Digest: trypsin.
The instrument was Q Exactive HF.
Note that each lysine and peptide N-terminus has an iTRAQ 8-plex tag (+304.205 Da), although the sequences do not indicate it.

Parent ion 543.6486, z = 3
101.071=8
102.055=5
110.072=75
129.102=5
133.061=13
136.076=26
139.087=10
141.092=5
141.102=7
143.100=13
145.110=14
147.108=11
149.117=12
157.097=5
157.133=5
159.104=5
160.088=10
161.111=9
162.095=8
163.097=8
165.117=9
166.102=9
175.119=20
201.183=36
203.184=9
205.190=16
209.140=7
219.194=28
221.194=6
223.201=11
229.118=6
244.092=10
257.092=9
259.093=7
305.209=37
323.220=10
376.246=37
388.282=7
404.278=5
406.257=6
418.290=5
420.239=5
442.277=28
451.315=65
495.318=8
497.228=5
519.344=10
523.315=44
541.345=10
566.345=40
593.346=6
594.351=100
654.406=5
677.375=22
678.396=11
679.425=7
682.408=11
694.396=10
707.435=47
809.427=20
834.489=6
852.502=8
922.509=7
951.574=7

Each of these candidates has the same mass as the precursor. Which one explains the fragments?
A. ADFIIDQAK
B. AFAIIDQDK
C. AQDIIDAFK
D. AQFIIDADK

B (AFAIIDQDK).

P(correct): 0.90
Identified fragments: 101.071 [Imm-Q], 305.209 [tag ion], 376.246 [b1], 451.315 [y1], 495.318 [a2], 523.315 [b2], 566.345 [y2], 594.351 [b3], 677.375 [y3-NH3], 694.396 [y3], 707.435 [b4], 809.427 [y4], 922.509 [y5]
Probably co-isolated: TLYIGVHVPLGR, 3+, precursor 543.66. Ions: 175.119 [y1], 442.277 [y4], 519.344 [b2], 541.345 [y5], 678.396 [y6], 834.489 [y8], 852.502 [b5], 951.574 [b6]